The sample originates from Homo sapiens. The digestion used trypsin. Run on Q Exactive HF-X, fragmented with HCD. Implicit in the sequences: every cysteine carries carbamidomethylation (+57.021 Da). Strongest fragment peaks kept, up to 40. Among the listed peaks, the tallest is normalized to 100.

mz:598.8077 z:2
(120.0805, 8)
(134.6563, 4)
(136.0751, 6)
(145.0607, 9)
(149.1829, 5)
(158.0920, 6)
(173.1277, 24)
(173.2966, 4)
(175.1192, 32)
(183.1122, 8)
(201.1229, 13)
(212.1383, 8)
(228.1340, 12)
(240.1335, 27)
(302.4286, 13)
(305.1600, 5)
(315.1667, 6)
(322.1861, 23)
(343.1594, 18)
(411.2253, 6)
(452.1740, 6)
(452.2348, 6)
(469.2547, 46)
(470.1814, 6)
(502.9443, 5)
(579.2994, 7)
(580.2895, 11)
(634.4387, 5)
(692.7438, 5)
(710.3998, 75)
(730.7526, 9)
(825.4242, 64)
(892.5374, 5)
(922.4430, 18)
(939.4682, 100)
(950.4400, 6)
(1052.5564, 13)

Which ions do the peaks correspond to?
y7 939.4682 | y5 710.3998 | y6 825.4242 | y3 469.2547 | y1 175.1192 | b3-18 240.1335 | int SL-28 173.1277 | y2 322.1861 | y7-17 922.4430 | int LND 343.1594 | y8 1052.5564 | int SL 201.1229 | int LN 228.1340 | y4-17 580.2895 | b2 145.0607 | Imm-F 120.0805 | int SL-18 183.1122 | y4-18 579.2994 | y3-17 452.2348 | y1-17 158.0920 | int SLN 315.1667 | y2-17 305.1600

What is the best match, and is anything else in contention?
GSLNDLQFFR [secure]

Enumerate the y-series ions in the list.
y1, y2, y3, y5, y6, y7 and y8.

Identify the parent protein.
Zinc-alpha-2-glycoprotein (AZGP1, P25311), residues 51 to 60.

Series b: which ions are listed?
b2.